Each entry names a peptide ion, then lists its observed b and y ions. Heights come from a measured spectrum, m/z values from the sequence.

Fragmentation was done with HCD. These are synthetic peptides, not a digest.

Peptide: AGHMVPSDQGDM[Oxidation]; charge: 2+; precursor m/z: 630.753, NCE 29
mz = 166.053, i = 520, label = y1
mz = 266.125, i = 160, label = b3
mz = 281.080, i = 200, label = y2
mz = 338.102, i = 180, label = y3
mz = 397.165, i = 480, label = b4
mz = 398.176, i = 70, label = b8^2
mz = 466.160, i = 40, label = y4
mz = 490.716, i = 50, label = b10^2
mz = 496.234, i = 1000, label = b5
mz = 593.286, i = 40, label = b6
mz = 680.318, i = 50, label = b7
mz = 765.272, i = 450, label = y7
mz = 795.345, i = 80, label = b8
mz = 923.404, i = 140, label = b9
mz = 980.425, i = 80, label = b10
mz = 1095.452, i = 150, label = b11

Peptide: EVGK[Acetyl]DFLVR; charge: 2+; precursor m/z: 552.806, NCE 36
mz = 175.119, i = 300, label = y1
mz = 229.118, i = 50, label = b2
mz = 274.187, i = 210, label = y2
mz = 286.140, i = 40, label = b3
mz = 387.271, i = 180, label = y3
mz = 410.240, i = 50, label = y6^2
mz = 438.751, i = 10, label = y7^2
mz = 534.340, i = 530, label = y4
mz = 649.367, i = 1000, label = y5
mz = 819.472, i = 100, label = y6
mz = 876.494, i = 850, label = y7
mz = 975.562, i = 10, label = y8

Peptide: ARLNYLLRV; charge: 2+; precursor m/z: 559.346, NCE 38
mz = 118.086, i = 67, label = y1
mz = 228.146, i = 253, label = b2
mz = 274.187, i = 120, label = y2
mz = 309.672, i = 40, label = b5^2
mz = 341.230, i = 40, label = b3
mz = 366.214, i = 40, label = b6^2
mz = 387.271, i = 187, label = y3
mz = 455.272, i = 307, label = b4
mz = 500.355, i = 253, label = y4
mz = 500.806, i = 293, label = b8^2
mz = 523.827, i = 53, label = y8^2
mz = 618.336, i = 987, label = b5
mz = 663.419, i = 360, label = y5
mz = 731.420, i = 1000, label = b6
mz = 777.462, i = 600, label = y6
mz = 844.504, i = 520, label = b7
mz = 890.546, i = 747, label = y7

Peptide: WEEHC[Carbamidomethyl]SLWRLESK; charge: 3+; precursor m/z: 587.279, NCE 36
mz = 147.113, i = 730, label = y1
mz = 234.145, i = 1000, label = y2
mz = 316.129, i = 290, label = b2
mz = 363.187, i = 50, label = y3
mz = 445.172, i = 40, label = b3
mz = 476.271, i = 120, label = y4
mz = 509.788, i = 60, label = y8^2
mz = 589.803, i = 280, label = y9^2
mz = 632.373, i = 190, label = y5
mz = 642.783, i = 60, label = b9^2
mz = 658.332, i = 440, label = y10^2
mz = 722.854, i = 220, label = y11^2
mz = 763.846, i = 120, label = b11^2
mz = 787.375, i = 330, label = y12^2
mz = 807.362, i = 180, label = b12^2
mz = 818.452, i = 520, label = y6
mz = 931.536, i = 210, label = y7
mz = 1018.568, i = 540, label = y8
mz = 1178.599, i = 660, label = y9

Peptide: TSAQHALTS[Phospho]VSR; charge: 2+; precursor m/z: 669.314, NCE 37
mz = 175.119, i = 820, label = y1
mz = 189.087, i = 990, label = b2
mz = 260.124, i = 290, label = b3
mz = 388.183, i = 320, label = b4
mz = 525.242, i = 750, label = b5
mz = 596.279, i = 1000, label = b6
mz = 709.363, i = 350, label = b7

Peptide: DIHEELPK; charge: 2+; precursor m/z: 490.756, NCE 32
mz = 147.113, i = 120, label = y1
mz = 229.118, i = 50, label = b2
mz = 244.166, i = 560, label = y2
mz = 357.250, i = 80, label = y3
mz = 366.177, i = 200, label = b3
mz = 376.701, i = 1000, label = y6^2
mz = 433.243, i = 120, label = y7^2
mz = 486.292, i = 60, label = y4
mz = 495.220, i = 110, label = b4
mz = 615.335, i = 260, label = y5
mz = 624.262, i = 410, label = b5
mz = 737.346, i = 240, label = b6
mz = 752.394, i = 340, label = y6

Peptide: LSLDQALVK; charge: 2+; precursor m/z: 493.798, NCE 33
mz = 147.113, i = 230, label = y1
mz = 201.123, i = 630, label = b2
mz = 246.181, i = 190, label = y2
mz = 359.265, i = 170, label = y3
mz = 393.740, i = 70, label = y7^2
mz = 430.302, i = 150, label = y4
mz = 437.256, i = 10, label = y8^2
mz = 558.361, i = 330, label = y5
mz = 628.330, i = 110, label = b6
mz = 673.388, i = 750, label = y6
mz = 741.414, i = 20, label = b7
mz = 786.472, i = 850, label = y7
mz = 873.504, i = 1000, label = y8

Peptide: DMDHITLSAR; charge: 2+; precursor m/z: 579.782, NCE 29
mz = 175.119, i = 110, label = y1
mz = 246.156, i = 30, label = y2
mz = 247.075, i = 60, label = b2
mz = 333.188, i = 110, label = y3
mz = 362.102, i = 30, label = b3
mz = 399.235, i = 490, label = y7^2
mz = 446.272, i = 130, label = y4
mz = 456.749, i = 300, label = y8^2
mz = 499.161, i = 480, label = b4
mz = 522.269, i = 230, label = y9^2
mz = 547.320, i = 1000, label = y5
mz = 612.245, i = 170, label = b5
mz = 660.404, i = 600, label = y6
mz = 713.292, i = 40, label = b6
mz = 797.463, i = 150, label = y7
mz = 826.376, i = 20, label = b7
mz = 912.490, i = 150, label = y8

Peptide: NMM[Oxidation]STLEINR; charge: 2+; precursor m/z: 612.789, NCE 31
mz = 175.119, i = 120, label = y1
mz = 246.091, i = 110, label = b2
mz = 289.162, i = 180, label = y2
mz = 393.126, i = 150, label = b3
mz = 402.246, i = 240, label = y3
mz = 531.289, i = 380, label = y4
mz = 555.768, i = 40, label = y9^2
mz = 644.373, i = 310, label = y5
mz = 745.420, i = 320, label = y6
mz = 832.452, i = 1000, label = y7
mz = 979.488, i = 210, label = y8

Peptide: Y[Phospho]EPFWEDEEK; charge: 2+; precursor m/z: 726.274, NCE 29
mz = 147.113, i = 40, label = y1
mz = 276.155, i = 40, label = y2
mz = 373.080, i = 260, label = b2
mz = 405.198, i = 30, label = y3
mz = 470.132, i = 20, label = b3
mz = 491.711, i = 10, label = y7^2
mz = 520.225, i = 80, label = y4
mz = 540.238, i = 1000, label = y8^2
mz = 617.201, i = 20, label = b4
mz = 649.268, i = 170, label = y5
mz = 803.280, i = 30, label = b5
mz = 835.347, i = 460, label = y6
mz = 982.415, i = 190, label = y7
mz = 1079.468, i = 870, label = y8